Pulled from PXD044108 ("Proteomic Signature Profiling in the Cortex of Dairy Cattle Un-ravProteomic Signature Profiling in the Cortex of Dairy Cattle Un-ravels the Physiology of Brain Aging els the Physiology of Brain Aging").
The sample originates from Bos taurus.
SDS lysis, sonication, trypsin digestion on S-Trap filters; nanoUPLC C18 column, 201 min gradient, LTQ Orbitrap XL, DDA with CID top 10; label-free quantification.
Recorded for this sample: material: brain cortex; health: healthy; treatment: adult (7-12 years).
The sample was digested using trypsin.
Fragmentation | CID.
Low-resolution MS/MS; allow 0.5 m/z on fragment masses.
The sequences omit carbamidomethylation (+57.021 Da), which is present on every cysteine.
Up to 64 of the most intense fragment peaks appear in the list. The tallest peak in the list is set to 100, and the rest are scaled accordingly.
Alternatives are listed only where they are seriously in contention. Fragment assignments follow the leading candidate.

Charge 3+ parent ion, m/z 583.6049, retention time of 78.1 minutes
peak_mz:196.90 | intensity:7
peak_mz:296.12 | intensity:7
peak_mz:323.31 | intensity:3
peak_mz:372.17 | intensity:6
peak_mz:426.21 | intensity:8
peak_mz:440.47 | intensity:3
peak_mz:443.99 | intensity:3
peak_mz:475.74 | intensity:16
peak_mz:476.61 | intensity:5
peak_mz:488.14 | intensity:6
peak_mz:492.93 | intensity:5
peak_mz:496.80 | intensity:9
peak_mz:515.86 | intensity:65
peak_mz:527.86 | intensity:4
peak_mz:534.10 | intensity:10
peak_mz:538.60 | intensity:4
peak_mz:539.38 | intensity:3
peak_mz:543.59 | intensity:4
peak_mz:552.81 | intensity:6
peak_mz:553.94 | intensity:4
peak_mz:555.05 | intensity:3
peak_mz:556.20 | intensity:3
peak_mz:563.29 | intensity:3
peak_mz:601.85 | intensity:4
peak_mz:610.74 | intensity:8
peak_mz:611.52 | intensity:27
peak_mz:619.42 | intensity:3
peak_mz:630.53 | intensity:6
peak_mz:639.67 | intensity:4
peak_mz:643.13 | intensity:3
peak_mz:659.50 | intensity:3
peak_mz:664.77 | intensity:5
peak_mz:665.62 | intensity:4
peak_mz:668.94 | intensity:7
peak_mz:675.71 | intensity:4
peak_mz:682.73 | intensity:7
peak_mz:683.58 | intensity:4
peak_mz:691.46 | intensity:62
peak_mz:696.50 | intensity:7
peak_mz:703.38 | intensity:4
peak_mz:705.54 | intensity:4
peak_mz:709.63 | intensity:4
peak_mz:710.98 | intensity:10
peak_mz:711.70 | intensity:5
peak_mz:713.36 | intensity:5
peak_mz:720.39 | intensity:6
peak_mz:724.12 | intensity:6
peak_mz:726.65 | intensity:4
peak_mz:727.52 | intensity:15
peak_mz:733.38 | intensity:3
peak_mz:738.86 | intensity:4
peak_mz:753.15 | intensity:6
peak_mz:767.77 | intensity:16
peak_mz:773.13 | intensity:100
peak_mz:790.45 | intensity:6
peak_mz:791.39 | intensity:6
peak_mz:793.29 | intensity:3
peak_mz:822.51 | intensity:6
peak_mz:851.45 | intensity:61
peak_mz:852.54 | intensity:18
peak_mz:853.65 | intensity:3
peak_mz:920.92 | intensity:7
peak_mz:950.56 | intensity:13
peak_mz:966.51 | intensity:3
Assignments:
372.17 → y3
496.80 → y8 2+
515.86 → y12 3+
611.52 → y10 2+
691.46 → y11 2+
773.13 → y12 2+
Suggested sequence: GFYCNDESIKYPQK (prob. 90%)
PTMs: only the fixed ones; Molecular formula: C78H113N19O25S; Calculated mass: 1747.7876 Da; Precursor mass error: +3.0 ppm; Explained intensity: 41%; Order not fixed by the main ion series: G1-F2, N5-D6, E7-Y11, P12-K14